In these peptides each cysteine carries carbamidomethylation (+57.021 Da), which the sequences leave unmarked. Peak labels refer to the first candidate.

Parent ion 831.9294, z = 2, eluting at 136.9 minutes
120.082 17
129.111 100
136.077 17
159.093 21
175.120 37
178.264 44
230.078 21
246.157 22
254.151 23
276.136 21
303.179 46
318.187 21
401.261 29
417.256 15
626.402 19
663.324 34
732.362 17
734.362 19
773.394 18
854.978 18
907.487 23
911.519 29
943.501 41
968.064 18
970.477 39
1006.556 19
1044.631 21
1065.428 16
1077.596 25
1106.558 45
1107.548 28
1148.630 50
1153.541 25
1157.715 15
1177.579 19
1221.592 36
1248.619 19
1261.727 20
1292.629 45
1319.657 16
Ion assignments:
136.077: imm Y
175.120: y(1)
254.151: b(3)-H2O
303.179: y(2)
773.394: y(7)
943.501: y(9)
1106.558: y(10)
1221.592: y(11)
1292.629: y(12)
Sequence: ALSVADYLGGQGIDQR
Conf.: high, 90%
Other candidates: none
Formula: C71H115N21O25
Calculated mass: 1661.8373 Da
Share of listed intensity explained: 28%
Taxon: Rhizobium etli
Neutral mass: 1661.844 Da
Order taken from the database: A1-V4, L8-G9, G10-D14

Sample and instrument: Sampled organism(s): Rhizobium etli CFN 42. Proteins were cut into peptides with trypsin. Which instrument and fragmentation? LTQ and HCD.